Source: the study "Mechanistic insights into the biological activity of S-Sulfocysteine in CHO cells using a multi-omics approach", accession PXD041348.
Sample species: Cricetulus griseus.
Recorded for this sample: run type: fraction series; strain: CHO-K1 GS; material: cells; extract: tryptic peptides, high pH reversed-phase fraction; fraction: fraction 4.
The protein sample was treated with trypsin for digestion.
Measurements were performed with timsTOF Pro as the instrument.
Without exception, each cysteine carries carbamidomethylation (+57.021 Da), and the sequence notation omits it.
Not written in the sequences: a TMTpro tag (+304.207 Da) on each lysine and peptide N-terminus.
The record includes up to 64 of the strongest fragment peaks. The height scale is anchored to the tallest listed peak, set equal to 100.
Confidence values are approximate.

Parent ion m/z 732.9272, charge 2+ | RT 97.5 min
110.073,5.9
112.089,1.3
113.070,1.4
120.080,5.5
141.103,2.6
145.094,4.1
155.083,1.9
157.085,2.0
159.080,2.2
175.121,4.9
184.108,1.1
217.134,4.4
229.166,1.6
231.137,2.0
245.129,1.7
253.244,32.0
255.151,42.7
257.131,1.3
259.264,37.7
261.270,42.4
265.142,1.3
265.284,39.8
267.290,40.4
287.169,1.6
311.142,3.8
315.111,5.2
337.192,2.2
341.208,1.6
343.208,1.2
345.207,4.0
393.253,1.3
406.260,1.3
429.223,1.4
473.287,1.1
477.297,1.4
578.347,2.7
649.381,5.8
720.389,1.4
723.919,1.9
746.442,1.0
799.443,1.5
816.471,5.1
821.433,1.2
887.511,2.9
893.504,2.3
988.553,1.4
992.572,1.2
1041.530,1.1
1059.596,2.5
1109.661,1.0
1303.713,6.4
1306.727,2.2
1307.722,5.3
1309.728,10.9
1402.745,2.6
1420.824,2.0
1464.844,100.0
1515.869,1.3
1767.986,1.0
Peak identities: 175.121 -> y1+, 473.287 -> y4+, 816.471 -> y7+, 887.511 -> y8+, 988.553 -> y9+, 1059.596 -> y10+, 406.260 -> b1+, 477.297 -> b2+, 578.347 -> b3+, 649.381 -> b4+, 746.442 -> b5+, 893.504 -> b6+, 992.572 -> b7+, 799.443 -> y7-NH3+, 723.919 -> p-H2O++, 1464.844 -> p+, 120.080 -> F immonium
Ranked matches:
- TATAPFVQIGR (0.90)
PTMs: only the fixed ones; Molecular formula: C60[13C]7H110N16[15N]2O18; Calculated monoisotopic mass: 1463.8421 Da; Mass error: -1.5 ppm; Backbone bonds with an ion: 8 of 10; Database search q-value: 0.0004; From protein: Transmembrane protein 43 (Tmem43, G3GS14); Specificity: one end was not made by the enzyme